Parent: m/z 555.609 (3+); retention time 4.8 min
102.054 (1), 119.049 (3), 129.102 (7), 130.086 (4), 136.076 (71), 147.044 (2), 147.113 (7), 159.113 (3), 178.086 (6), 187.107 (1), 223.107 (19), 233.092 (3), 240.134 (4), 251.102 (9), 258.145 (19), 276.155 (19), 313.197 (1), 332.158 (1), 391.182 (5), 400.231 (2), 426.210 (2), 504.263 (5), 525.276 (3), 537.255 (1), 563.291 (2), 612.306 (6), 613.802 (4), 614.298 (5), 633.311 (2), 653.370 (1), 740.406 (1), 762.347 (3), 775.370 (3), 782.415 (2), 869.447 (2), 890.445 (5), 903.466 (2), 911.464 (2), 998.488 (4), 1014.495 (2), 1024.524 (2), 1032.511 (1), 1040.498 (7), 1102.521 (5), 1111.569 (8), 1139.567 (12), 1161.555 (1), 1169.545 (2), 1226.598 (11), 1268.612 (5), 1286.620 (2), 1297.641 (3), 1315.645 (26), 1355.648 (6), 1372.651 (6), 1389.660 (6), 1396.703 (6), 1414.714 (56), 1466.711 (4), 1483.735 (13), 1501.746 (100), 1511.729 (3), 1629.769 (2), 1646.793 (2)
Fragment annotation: y1 = 147.113 | y2 = 276.155 | y3 = 391.182 | y4 = 504.263 | y5 = 633.311 | y6 = 762.347 | y7 = 890.445 | y9 = 1102.521 | y11 = 1315.645 | y12 = 1414.714 | y13 = 1501.746 | b2 = 251.102 | b5 = 563.291 | b7 = 775.370 | b8 = 903.466 | b9 = 1032.511 | b10 = 1161.555 | b12 = 1389.660 | y1-H2O = 129.102 | y1-NH3 = 130.086 | y2-H2O = 258.145 | y11-H2O = 1297.641 | y12-H2O = 1396.703 | y13-H2O = 1483.735 | b2-H2O = 233.092 | b3-H2O = 332.158 | b9-H2O = 1014.495 | a2 = 223.107 | int. SV-CO = 159.113 | int. SV = 187.107 | int. VGR = 313.197 | int. SVGR = 400.231 | int. GRPD = 426.210 | imm(E) = 102.054 | imm(Y) = 136.076
Proposed peptides:
#1 YSVGRPDKEELDEK (0.99)
Mods: none; Calculated mass: 1663.8053 Da; Explained intensity: 78%; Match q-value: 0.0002; Observed mass: 1663.805 Da

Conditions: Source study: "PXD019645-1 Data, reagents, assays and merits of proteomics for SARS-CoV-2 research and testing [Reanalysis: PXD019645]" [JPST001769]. The sample was digested using trypsin. Instrument | Orbitrap Fusion Lumos.